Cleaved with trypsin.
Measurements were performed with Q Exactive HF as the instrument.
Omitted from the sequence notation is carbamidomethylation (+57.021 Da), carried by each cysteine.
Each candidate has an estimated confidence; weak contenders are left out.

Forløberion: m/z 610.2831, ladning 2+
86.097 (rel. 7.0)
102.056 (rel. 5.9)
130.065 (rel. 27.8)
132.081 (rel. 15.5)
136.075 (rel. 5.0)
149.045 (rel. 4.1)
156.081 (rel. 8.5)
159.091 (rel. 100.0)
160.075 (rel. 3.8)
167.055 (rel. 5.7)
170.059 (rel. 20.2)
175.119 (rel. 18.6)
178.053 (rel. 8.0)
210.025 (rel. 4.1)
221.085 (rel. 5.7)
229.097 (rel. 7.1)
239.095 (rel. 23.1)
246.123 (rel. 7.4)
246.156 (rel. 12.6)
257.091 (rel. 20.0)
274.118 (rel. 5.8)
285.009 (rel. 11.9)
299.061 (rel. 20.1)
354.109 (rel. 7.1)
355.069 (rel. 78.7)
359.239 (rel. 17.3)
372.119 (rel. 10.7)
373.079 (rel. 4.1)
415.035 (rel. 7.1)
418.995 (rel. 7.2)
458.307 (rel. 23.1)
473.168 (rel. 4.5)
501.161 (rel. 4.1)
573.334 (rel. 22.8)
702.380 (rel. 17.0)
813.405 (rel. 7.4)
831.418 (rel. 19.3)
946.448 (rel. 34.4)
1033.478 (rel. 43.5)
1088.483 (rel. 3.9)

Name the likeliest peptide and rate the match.
WSDEDEVIAR 98%

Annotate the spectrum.
159.091	Imm-W
1033.478	y9
946.448	y8
458.307	y4
831.418	y7
175.119	y1
359.239	y3
702.380	y6
246.156	y2
246.123	a2
813.405	y7-18
86.097	Imm-L/I
102.056	Imm-E
274.118	b2

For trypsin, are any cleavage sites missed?
There are none.

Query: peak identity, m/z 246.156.
mz=246.156; ion=y2; description=the last 2 residues (AR), charge 1+